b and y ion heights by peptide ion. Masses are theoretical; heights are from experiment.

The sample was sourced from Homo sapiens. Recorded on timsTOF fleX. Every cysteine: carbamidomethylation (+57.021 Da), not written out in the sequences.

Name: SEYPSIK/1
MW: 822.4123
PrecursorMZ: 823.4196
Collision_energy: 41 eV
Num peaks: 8
260.197 65 y(2)
347.229 70 y(3)
380.145 64 b(3)
444.282 100 y(4)
477.198 76 b(4)
564.230 58 b(5)
607.345 40 y(5)
677.314 59 b(6)

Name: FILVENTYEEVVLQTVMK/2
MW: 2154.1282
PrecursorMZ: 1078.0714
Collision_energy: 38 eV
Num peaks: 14
473.312 44 b(4)
478.269 34 y(4)
602.355 91 b(5)
606.328 100 y(5)
716.398 55 b(6)
719.412 72 y(6)
817.445 40 b(7)
818.480 82 y(7)
917.549 33 y(8)
1109.551 60 b(9)
1175.634 8 y(10)
1338.697 44 y(11)
1436.731 31 b(12)
1439.745 42 y(12)

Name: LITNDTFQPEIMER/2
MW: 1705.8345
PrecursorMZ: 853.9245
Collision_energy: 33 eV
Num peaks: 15
227.175 59 b(2)
435.202 58 y(3)
548.286 57 y(4)
557.293 53 b(5)
658.341 46 b(6)
774.381 100 y(6)
805.409 55 b(7)
902.440 65 y(7)
933.468 49 b(8)
1049.508 68 y(8)
1150.556 29 y(9)
1265.583 59 y(10)
1379.626 76 y(11)
1403.688 61 b(12)
1480.674 35 y(12)

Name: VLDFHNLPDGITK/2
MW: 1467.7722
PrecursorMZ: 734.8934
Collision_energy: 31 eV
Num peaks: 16
418.266 79 y(4)
475.255 88 b(4)
533.293 34 y(5)
612.314 40 b(5)
630.346 80 y(6)
726.357 13 b(6)
743.430 45 y(7)
839.441 100 b(7)
857.473 67 y(8)
936.494 27 b(8)
994.532 53 y(9)
1051.521 40 b(9)
1141.600 66 y(10)
1221.626 44 b(11)
1256.627 10 y(11)
1322.674 30 b(12)

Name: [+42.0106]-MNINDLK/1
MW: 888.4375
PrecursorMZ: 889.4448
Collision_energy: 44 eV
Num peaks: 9
260.197 12 y(2)
288.101 97 b(2)
375.224 100 y(3)
401.185 74 b(3)
489.267 100 y(4)
602.351 59 y(5)
630.255 50 b(5)
716.394 60 y(6)
743.339 67 b(6)